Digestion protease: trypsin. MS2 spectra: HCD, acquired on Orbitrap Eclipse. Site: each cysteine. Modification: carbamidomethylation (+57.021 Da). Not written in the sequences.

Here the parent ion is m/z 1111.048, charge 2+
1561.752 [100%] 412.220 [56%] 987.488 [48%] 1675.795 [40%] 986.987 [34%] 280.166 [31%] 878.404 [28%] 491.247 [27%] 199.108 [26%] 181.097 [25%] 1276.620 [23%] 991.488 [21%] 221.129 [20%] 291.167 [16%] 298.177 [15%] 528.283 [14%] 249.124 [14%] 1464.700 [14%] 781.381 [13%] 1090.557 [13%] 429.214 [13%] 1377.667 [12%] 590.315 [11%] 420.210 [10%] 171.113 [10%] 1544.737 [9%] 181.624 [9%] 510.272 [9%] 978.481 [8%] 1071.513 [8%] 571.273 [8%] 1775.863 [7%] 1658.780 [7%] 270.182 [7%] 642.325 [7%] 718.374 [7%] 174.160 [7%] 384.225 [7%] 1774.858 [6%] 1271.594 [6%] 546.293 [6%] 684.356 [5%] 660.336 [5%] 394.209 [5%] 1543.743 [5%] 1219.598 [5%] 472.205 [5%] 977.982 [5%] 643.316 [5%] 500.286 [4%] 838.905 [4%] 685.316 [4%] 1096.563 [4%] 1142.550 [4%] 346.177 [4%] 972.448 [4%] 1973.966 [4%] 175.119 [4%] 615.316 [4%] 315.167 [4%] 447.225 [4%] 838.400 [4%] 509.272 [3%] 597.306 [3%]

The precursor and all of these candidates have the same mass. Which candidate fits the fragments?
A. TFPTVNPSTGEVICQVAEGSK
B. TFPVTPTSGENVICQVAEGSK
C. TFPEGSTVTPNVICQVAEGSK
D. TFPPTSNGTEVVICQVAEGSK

A (TFPTVNPSTGEVICQVAEGSK).

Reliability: almost certain
Assigned peaks: 291.167 -> y3; 420.210 -> y4; 491.247 -> y5; 590.315 -> y6; 718.374 -> y7; 878.404 -> y8; 991.488 -> y9; 1090.557 -> y10; 1219.598 -> y11; 1276.620 -> y12; 1377.667 -> y13; 1464.700 -> y14; 1561.752 -> y15; 781.381 -> y15 2+; 1675.795 -> y16; 838.400 -> y16 2+; 1774.858 -> y17; 986.987 -> y19 2+; 249.124 -> b2; 346.177 -> b3; 447.225 -> b4; 546.293 -> b5; 660.336 -> b6; 1543.743 -> y15-H2O; 1544.737 -> y15-NH3; 1658.780 -> y16-NH3; 977.982 -> y19-H2O 2+; 978.481 -> y19-NH3 2+; 429.214 -> b4-H2O; 528.283 -> b5-H2O; 642.325 -> b6-H2O; 221.129 -> a2; 171.113 -> int. VA; 181.097 -> int. PT-H2O; 199.108 -> int. PT; 280.166 -> int. PTV-H2O; 298.177 -> int. PTV; 315.167 -> int. TVN; 412.220 -> int. PTVN; 472.205 -> int. PSTGE; 509.272 -> int. PTVNP; 571.273 -> int. PSTGEV; 838.905 -> y16 2+ 13C; 987.488 -> y19 2+ 13C; 1775.863 -> y17 13C